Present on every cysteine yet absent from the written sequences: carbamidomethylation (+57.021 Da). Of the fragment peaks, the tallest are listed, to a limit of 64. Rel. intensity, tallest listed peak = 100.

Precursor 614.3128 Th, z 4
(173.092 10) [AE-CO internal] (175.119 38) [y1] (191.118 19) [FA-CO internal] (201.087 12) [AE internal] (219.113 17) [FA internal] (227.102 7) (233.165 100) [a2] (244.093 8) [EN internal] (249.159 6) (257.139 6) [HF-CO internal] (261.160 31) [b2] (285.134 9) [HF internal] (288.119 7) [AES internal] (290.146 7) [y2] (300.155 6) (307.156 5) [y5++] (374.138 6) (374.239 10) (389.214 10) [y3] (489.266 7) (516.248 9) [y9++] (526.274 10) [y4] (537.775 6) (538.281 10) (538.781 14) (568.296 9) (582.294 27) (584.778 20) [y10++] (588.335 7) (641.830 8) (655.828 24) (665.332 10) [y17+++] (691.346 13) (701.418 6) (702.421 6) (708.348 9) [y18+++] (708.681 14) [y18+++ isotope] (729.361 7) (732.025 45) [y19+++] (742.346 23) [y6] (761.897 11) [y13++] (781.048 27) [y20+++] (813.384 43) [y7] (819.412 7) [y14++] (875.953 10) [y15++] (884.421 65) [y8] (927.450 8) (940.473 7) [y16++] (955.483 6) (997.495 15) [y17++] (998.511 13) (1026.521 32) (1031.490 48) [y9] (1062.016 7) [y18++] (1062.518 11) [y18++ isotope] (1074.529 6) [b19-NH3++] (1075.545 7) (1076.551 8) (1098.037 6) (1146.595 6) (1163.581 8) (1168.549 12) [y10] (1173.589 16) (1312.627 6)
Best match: IFAENEIDRVVHFAAESHVDR (0.99)
Modified residues: none
Elemental formula: C108H164N32O34
Error: +5.4 ppm
Share of listed intensity explained: 70%
Backbone bonds with an ion: 18 of 20
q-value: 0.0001
Precursor neutral mass: 2453.222 Da
Residues whose order the peaks leave open: R9-V11
Looks chimeric with: GAYTGEIAPEM(ox)LVDAGVK (3+), giving 374.239 [y4], 489.266 [y5], 588.335 [y6], 701.418 [y7]

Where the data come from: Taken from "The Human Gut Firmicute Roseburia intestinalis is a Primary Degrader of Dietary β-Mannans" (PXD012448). The biological source of the sample is Roseburia intestinalis L1-82. Recorded for this sample: strain: L1-82; genome: PRJNA30005; medium: YCFA with 0.5% glucose; time: mid-exponential phase. The proteins underwent trypsin digestion. Data were collected with HCD fragmentation on Q Exactive.